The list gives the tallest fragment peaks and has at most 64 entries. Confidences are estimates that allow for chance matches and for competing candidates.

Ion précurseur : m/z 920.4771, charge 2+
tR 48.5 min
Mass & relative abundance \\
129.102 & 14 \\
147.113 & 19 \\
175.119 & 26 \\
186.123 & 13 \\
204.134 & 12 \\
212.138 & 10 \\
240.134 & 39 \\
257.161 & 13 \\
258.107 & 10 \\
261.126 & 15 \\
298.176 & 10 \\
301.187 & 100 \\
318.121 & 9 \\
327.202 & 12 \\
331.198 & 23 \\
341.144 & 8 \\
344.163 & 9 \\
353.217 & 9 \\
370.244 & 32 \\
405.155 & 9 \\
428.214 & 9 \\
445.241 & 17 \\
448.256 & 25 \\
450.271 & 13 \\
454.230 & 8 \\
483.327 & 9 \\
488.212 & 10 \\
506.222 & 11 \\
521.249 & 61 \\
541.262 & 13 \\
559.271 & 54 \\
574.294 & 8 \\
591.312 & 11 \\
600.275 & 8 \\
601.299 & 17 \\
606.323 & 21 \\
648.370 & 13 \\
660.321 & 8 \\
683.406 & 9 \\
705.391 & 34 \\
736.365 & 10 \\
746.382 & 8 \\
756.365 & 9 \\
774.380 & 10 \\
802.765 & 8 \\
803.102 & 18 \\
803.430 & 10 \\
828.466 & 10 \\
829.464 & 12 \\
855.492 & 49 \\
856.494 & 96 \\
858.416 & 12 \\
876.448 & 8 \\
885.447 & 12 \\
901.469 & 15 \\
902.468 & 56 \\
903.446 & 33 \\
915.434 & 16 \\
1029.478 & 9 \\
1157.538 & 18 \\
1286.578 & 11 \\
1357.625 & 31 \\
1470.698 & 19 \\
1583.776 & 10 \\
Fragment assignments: 129.102 [y1-H2O], 147.113 [y1], 240.134 [b2-NH3], 257.161 [b2], 258.107 [internal AEG], 353.217 [b3-NH3], 370.244 [b3], 483.327 [b4], 541.262 [y5-H2O], 559.271 [y5], 660.321 [y6], 683.406 [b6], 858.416 [y8], 876.448 [y17-NH3++], 915.434 [y9], 1029.478 [y10], 1157.538 [y12], 1286.578 [y13], 1357.625 [y14], 1470.698 [y15], 1583.776 [y16]
Sequences that fit:
1. AK[+57.0215]IIAEGANGPTTPEADK, 40%
2. [+57.0215]-AKIIAEGANGPTTPEADK, 30%

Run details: The specimen is from Mus musculus. The sample: genotype: wild type. The enzyme used for digestion was trypsin. MS instrument: Q Exactive Plus | fragmentation: HCD.